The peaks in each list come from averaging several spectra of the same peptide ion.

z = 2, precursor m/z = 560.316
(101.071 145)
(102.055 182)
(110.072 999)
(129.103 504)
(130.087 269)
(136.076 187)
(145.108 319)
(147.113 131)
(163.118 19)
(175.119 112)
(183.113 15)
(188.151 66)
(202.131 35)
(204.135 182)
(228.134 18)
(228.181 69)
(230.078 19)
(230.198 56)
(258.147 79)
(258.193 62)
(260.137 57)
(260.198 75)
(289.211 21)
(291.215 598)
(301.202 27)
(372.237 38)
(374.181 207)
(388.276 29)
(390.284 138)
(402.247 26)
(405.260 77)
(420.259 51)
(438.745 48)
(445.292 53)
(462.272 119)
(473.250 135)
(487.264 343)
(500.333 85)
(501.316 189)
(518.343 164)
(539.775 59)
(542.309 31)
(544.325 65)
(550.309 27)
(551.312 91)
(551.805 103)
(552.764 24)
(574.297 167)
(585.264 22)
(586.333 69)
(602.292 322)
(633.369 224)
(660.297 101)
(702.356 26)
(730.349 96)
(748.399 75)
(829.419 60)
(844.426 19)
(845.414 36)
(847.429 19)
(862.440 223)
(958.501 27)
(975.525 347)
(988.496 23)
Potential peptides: {"(+144.10)-LNDDQVK(+144.10)": "firm"}
Modifications: an iTRAQ 4-plex tag on the N-terminus and an iTRAQ 4-plex tag on K7 | Molecular formula: C42[13C]6H82N12[15N]2O16 | Monoisotopic mass: 1118.6175 Da | Matched intensity: 44% | Backbone bonds with an ion: 6 of 6 | Protein match: Endoplasmic reticulum-resident calcium binding protein (ERC, Q8IIR7) | Taxon: Plasmodium falciparum | Order not shown by the fragments: none
Matched peaks:
- 101.071: immonium Q
- 145.108: whole tag
- 230.198: a1
- 258.193: b1
- 291.215: y1
- 372.237: b2
- 390.284: y2
- 487.264: b3
- 500.333: y3-H2O
- 501.316: y3-NH3
- 518.343: y3
- 551.312: p-H2O 2+
- 551.805: p-NH3 2+
- 574.297: a4
- 585.264: b4-NH3
- 602.292: b4
- 633.369: y4
- 702.356: a5
- 730.349: b5
- 748.399: y5
- 829.419: b6
- 844.426: y6-H2O
- 845.414: y6-NH3
- 862.440: y6

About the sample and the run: Source organism: Plasmodium falciparum. Fragmentation by HCD.